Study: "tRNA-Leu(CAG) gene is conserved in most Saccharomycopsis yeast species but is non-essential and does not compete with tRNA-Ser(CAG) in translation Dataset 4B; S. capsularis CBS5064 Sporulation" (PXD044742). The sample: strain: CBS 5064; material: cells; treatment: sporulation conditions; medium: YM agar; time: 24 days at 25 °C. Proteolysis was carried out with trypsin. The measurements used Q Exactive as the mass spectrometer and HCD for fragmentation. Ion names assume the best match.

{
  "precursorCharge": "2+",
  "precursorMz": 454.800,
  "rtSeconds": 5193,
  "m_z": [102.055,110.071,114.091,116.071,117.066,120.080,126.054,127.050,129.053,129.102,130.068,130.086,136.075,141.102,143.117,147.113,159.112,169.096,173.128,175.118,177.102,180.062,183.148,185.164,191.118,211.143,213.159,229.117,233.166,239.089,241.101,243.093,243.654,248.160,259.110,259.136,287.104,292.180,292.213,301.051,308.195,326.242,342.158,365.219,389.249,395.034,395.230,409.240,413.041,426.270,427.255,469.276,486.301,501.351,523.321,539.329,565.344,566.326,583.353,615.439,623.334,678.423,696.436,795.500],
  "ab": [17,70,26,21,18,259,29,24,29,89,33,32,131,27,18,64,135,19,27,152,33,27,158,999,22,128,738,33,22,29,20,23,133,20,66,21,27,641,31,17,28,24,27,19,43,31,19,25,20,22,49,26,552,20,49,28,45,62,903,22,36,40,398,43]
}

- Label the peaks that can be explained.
  185.164 [a2] | 583.353 [y5] | 213.159 [b2] | 292.180 [y5^2] | 486.301 [y4] | 696.436 [y6] | 183.148 [IP-CO internal] | 175.118 [y1] | 243.654 [y4^2] | 211.143 [IP internal] | 566.326 [y5-NH3] | 565.344 [y5-H2O] | 795.500 [y7] | 389.249 [y3] | 678.423 [y6-H2O] | 308.195 [IPP internal] | 469.276 [y4-NH3] | 409.240 [PPLT internal] | 326.242 [b3] | 259.136 [y2-NH3]

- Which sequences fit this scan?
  {"IVIPPLTR": 0.99}

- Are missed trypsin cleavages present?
  There are none.

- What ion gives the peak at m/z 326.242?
  The ion b3 gives the peak at m/z 326.242; it corresponds to the first 3 residues (IVI), charge 1+.